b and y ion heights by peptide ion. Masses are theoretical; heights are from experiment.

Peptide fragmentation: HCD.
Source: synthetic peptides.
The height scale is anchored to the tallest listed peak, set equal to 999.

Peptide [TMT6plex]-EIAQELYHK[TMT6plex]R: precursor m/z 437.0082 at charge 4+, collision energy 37
175.119 : 290 = y(1)
266.692 : 40 = y(2)^2
335.222 : 140 = y(3)^2
359.213 : 999 = b(1)
416.753 : 350 = y(4)^2
472.297 : 949 = b(2)
473.295 : 619 = y(5)^2
532.377 : 20 = y(2)
537.817 : 420 = y(6)^2
543.334 : 490 = b(3)
601.846 : 190 = y(7)^2
637.364 : 40 = y(8)^2
669.436 : 30 = y(3)
671.393 : 130 = b(4)
800.435 : 50 = b(5)
832.499 : 30 = y(4)

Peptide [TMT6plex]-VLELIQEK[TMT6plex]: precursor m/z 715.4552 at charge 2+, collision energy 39
329.239 : 999 = b(1)
376.276 : 569 = y(1)
442.323 : 420 = b(2)
505.318 : 340 = y(2)
571.365 : 829 = b(3)
633.377 : 509 = y(3)
684.449 : 589 = b(4)
746.461 : 330 = y(4)
797.533 : 310 = b(5)
859.545 : 220 = y(5)
925.592 : 130 = b(6)
988.588 : 160 = y(6)
1054.635 : 90 = b(7)
1101.672 : 250 = y(7)

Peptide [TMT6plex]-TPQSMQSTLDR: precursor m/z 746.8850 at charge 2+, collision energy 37
175.119 : 959 = y(1)
290.146 : 60 = y(2)
331.218 : 859 = b(1)
403.230 : 50 = y(3)
504.278 : 60 = y(4)
556.329 : 140 = b(3)
581.780 : 60 = y(10)^2
591.310 : 110 = y(5)
643.361 : 220 = b(4)
719.368 : 70 = y(6)
774.402 : 190 = b(5)
850.409 : 90 = y(7)
902.460 : 110 = b(6)
937.441 : 230 = y(8)
989.492 : 80 = b(7)
1065.499 : 90 = y(9)
1090.540 : 50 = b(8)
1162.552 : 999 = y(10)
1203.624 : 20 = b(9)
1318.651 : 150 = b(10)

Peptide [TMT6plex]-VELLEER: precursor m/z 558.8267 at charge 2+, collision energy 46
175.119 : 819 = y(1)
304.162 : 589 = y(2)
329.239 : 260 = b(1)
433.204 : 50 = y(3)
458.281 : 999 = b(2)
546.288 : 50 = y(4)
571.365 : 619 = b(3)
659.372 : 140 = y(5)
684.449 : 170 = b(4)
788.415 : 70 = y(6)
813.492 : 60 = b(5)

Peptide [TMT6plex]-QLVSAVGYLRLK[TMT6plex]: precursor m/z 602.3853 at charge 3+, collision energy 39
323.234 : 30 = y(3)^2
358.229 : 799 = b(1)
376.276 : 829 = y(1)
379.776 : 80 = y(4)^2
471.313 : 480 = b(2)
489.360 : 679 = y(2)
489.819 : 60 = y(6)^2
539.353 : 70 = y(7)^2
570.381 : 360 = b(3)
574.871 : 90 = y(8)^2
618.387 : 460 = y(9)^2
657.413 : 280 = b(4)
658.898 : 310 = b(10)^2
667.922 : 500 = y(10)^2
715.440 : 80 = b(11)^2
724.464 : 999 = y(11)^2
728.450 : 539 = b(5)
758.545 : 50 = y(4)
827.519 : 230 = b(6)
884.540 : 420 = b(7)
921.608 : 40 = y(5)
978.630 : 190 = y(6)
1047.604 : 140 = b(8)
1077.698 : 80 = y(7)
1148.735 : 80 = y(8)
1160.688 : 40 = b(9)
1235.767 : 210 = y(9)
1334.836 : 100 = y(10)
1447.920 : 60 = y(11)

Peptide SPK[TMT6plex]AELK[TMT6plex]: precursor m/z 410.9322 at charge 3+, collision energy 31
185.092 : 210 = b(2)
245.184 : 20 = y(2)^2
271.679 : 609 = b(3)^2
307.197 : 150 = b(4)^2
371.718 : 100 = b(5)^2
376.276 : 669 = y(1)
489.360 : 999 = y(2)
523.852 : 450 = y(5)^2
542.350 : 140 = b(3)
572.379 : 50 = y(6)^2
613.387 : 60 = b(4)
618.402 : 320 = y(3)
689.440 : 270 = y(4)
742.430 : 50 = b(5)

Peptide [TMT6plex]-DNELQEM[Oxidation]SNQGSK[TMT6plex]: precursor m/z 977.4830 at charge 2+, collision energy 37
345.197 : 679 = b(1)
376.276 : 500 = y(1)
459.240 : 290 = b(2)
463.308 : 280 = y(2)
520.329 : 669 = y(3)
588.283 : 999 = b(3)
648.388 : 350 = y(4)
701.367 : 699 = b(4)
762.431 : 340 = y(5)
829.425 : 609 = b(5)
849.463 : 430 = y(6)
958.468 : 539 = b(6)
996.498 : 60 = y(7)
1105.503 : 40 = b(7)
1125.541 : 80 = y(8)
1253.599 : 50 = y(9)
1306.578 : 20 = b(9)
1366.683 : 30 = y(10)

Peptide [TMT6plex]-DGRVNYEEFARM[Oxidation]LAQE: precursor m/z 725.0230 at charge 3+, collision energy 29
345.197 : 999 = b(1)
532.272 : 999 = b(7)^2
596.793 : 500 = b(8)^2
670.328 : 500 = b(9)^2

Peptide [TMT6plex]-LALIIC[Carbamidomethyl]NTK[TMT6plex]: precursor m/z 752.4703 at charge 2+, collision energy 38
343.254 : 629 = b(1)
376.276 : 350 = y(1)
414.291 : 889 = b(2)
477.323 : 240 = y(2)
527.375 : 999 = b(3)
591.366 : 240 = y(3)
640.460 : 699 = b(4)
751.397 : 579 = y(4)
753.544 : 290 = b(5)
864.481 : 519 = y(5)
913.574 : 80 = b(6)
977.565 : 280 = y(6)
1027.617 : 50 = b(7)
1090.649 : 150 = y(7)
1128.665 : 30 = b(8)
1161.686 : 200 = y(8)

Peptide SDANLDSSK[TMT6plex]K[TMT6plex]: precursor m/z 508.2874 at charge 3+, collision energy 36
203.066 : 300 = b(2)
274.103 : 180 = b(3)
367.270 : 80 = y(2)^2
376.276 : 150 = y(1)
388.146 : 50 = b(4)
410.786 : 150 = y(3)^2
454.302 : 779 = y(4)^2
501.230 : 30 = b(5)
511.816 : 999 = y(5)^2
568.358 : 460 = y(6)^2
625.379 : 280 = y(7)^2
660.898 : 180 = y(8)^2
718.411 : 30 = y(9)^2

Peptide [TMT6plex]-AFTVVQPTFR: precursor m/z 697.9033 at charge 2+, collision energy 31
175.119 : 559 = y(1)
301.207 : 679 = b(1)
322.187 : 50 = y(2)
448.276 : 360 = b(2)
520.288 : 300 = y(4)
549.323 : 360 = b(3)
648.392 : 599 = b(4)
747.460 : 669 = b(5)
846.483 : 320 = y(7)
875.519 : 999 = b(6)
947.531 : 500 = y(8)
1073.619 : 70 = b(8)
1094.599 : 809 = y(9)
1220.688 : 140 = b(9)

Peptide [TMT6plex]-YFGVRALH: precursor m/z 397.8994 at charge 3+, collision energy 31
156.077 : 999 = y(1)
269.161 : 60 = y(2)
340.198 : 50 = y(3)
393.234 : 300 = b(1)
400.232 : 70 = y(7)^2
426.750 : 849 = b(5)^2
462.269 : 529 = b(6)^2
496.299 : 90 = y(4)
518.811 : 529 = b(7)^2
540.302 : 140 = b(2)
597.323 : 440 = b(3)
652.389 : 190 = y(6)
696.392 : 130 = b(4)
799.457 : 220 = y(7)
852.493 : 60 = b(5)

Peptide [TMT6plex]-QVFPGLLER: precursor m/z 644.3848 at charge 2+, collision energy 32
175.119 : 809 = y(1)
304.162 : 50 = y(2)
358.229 : 739 = b(1)
417.246 : 30 = y(3)
457.297 : 689 = b(2)
530.330 : 40 = y(4)
587.351 : 70 = y(5)
604.366 : 999 = b(3)
684.404 : 679 = y(6)
758.440 : 579 = b(5)
831.472 : 669 = y(7)
871.524 : 789 = b(6)
930.541 : 949 = y(8)
984.608 : 360 = b(7)
1113.651 : 619 = b(8)